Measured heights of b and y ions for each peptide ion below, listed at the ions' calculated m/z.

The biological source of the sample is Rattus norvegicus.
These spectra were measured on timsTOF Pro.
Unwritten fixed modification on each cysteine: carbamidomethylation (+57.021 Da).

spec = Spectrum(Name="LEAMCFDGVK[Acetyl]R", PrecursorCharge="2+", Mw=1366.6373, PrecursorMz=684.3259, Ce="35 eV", data=[(243.134,0.573,"b2"),(314.171,0.446,"b3"),(345.224,0.270,"y2"),(444.293,0.379,"y3"),(445.212,0.284,"b4"),(501.314,0.597,"y4"),(605.242,0.256,"b5"),(616.341,0.483,"y5"),(752.311,0.360,"b6"),(763.410,1.000,"y6"),(867.338,0.346,"b7"),(923.440,0.541,"y7"),(924.359,0.137,"b8"),(1023.427,0.228,"b9"),(1054.481,0.569,"y8"),(1125.518,0.536,"y9"),(1254.561,0.123,"y10")])

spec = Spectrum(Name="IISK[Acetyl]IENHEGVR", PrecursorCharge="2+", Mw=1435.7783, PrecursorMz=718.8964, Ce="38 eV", data=[(227.175,0.262,"b2"),(314.207,0.078,"b3"),(331.209,0.469,"y3"),(460.251,0.248,"y4"),(484.313,0.458,"b4"),(597.310,0.370,"y5"),(597.397,0.097,"b5"),(711.353,0.499,"y6"),(726.440,0.129,"b6"),(840.396,1.000,"y7"),(840.483,0.021,"b7"),(953.480,0.559,"y8"),(977.541,0.147,"b8"),(1106.584,0.060,"b9"),(1123.585,0.097,"y9"),(1163.605,0.168,"b10"),(1210.617,0.549,"y10"),(1262.674,0.055,"b11"),(1323.702,0.025,"y11")])

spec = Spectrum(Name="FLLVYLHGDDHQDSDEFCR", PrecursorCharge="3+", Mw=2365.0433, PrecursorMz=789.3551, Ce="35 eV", data=[(261.160,0.373,"b2"),(374.244,0.404,"b3"),(473.312,0.140,"b4"),(597.236,0.352,"y9^2"),(611.261,0.238,"y4"),(636.376,0.254,"b5"),(654.749,0.337,"y10^2"),(655.830,0.285,"b11^2"),(719.859,0.394,"b12^2"),(740.773,0.440,"y12^2"),(749.460,0.285,"b6"),(777.373,0.290,"b13^2"),(809.303,0.394,"y13^2"),(813.320,0.383,"y6"),(865.845,0.389,"y14^2"),(886.519,0.399,"b7"),(928.346,0.301,"y7"),(947.376,0.124,"y15^2"),(996.911,1.000,"y16^2"),(1053.453,0.363,"y17^2"),(1056.405,0.326,"y8"),(1096.473,0.316,"b18^2"),(1193.464,0.223,"y9"),(1480.539,0.166,"y12")])

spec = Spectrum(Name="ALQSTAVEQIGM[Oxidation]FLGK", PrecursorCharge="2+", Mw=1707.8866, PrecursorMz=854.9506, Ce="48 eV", data=[(204.134,0.175,"y2"),(313.187,0.196,"b3"),(400.219,0.343,"b4"),(572.304,0.420,"b6"),(668.344,0.573,"y6"),(671.372,0.063,"b7"),(781.428,0.371,"y7"),(800.415,0.161,"b8"),(909.486,0.238,"y8"),(928.473,0.371,"b9"),(1038.529,0.259,"y9"),(1041.557,0.203,"b10"),(1137.597,0.364,"y10"),(1208.634,1.000,"y11"),(1309.682,0.245,"y12"),(1396.714,0.175,"y13")])

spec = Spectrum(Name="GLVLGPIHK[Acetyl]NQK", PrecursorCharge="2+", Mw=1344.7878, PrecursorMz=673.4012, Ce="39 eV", data=[(270.181,0.270,"b3"),(275.171,0.443,"y2"),(383.265,0.177,"b4"),(389.214,0.422,"y3"),(537.340,0.152,"b6"),(559.320,0.557,"y4"),(696.379,1.000,"y5"),(787.482,0.194,"b8"),(809.463,0.177,"y6"),(906.516,0.460,"y7"),(957.588,0.046,"b9"),(963.537,0.570,"y8"),(1071.631,0.194,"b10"),(1076.621,0.578,"y9"),(1175.690,0.093,"y10"),(1199.690,0.211,"b11")])

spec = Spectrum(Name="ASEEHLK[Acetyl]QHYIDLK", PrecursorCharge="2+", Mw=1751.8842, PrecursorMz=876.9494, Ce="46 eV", data=[(260.197,0.409,"y2"),(288.119,0.788,"b3"),(375.224,0.833,"y3"),(417.162,0.402,"b4"),(488.308,1.000,"y4"),(554.221,0.553,"b5"),(651.371,0.659,"y5"),(667.305,0.841,"b6"),(788.430,0.955,"y6"),(837.410,0.583,"b7"),(916.489,0.348,"y7"),(965.469,0.462,"b8"),(1086.594,0.606,"y8"),(1102.528,0.371,"b9"),(1199.678,0.386,"y9"),(1265.591,0.538,"b10"),(1378.675,0.159,"b11")])

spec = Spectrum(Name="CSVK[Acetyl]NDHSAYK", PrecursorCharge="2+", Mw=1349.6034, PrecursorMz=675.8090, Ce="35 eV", data=[(248.070,0.310,"b2"),(310.176,0.543,"y2"),(347.138,0.101,"b3"),(381.213,0.220,"y3"),(468.245,0.298,"y4"),(517.244,0.350,"b4"),(605.304,0.394,"y5"),(631.287,0.212,"b5"),(720.331,0.287,"y6"),(746.314,0.141,"b6"),(834.374,1.000,"y7"),(883.373,0.203,"b7"),(970.405,0.182,"b8"),(1004.480,0.658,"y8"),(1041.442,0.176,"b9"),(1103.548,0.480,"y9"),(1190.580,0.044,"y10"),(1204.505,0.222,"b10")])

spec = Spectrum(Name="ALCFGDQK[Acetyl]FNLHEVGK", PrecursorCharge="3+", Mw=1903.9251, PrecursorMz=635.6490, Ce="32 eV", data=[(303.203,0.247,"y3"),(345.159,0.142,"b3"),(432.245,0.082,"y4"),(472.253,0.187,"y8^2"),(555.258,0.303,"b9^2"),(557.306,0.079,"y9^2"),(569.304,0.285,"y5"),(621.336,0.288,"y10^2"),(678.849,0.225,"y11^2"),(682.388,0.097,"y6"),(707.360,0.303,"y12^2"),(780.894,1.000,"y13^2"),(792.334,0.333,"b7"),(796.431,0.094,"y7"),(860.909,0.303,"y14^2"),(917.451,0.259,"y15^2"),(943.500,0.198,"y8"),(1113.605,0.079,"y9")])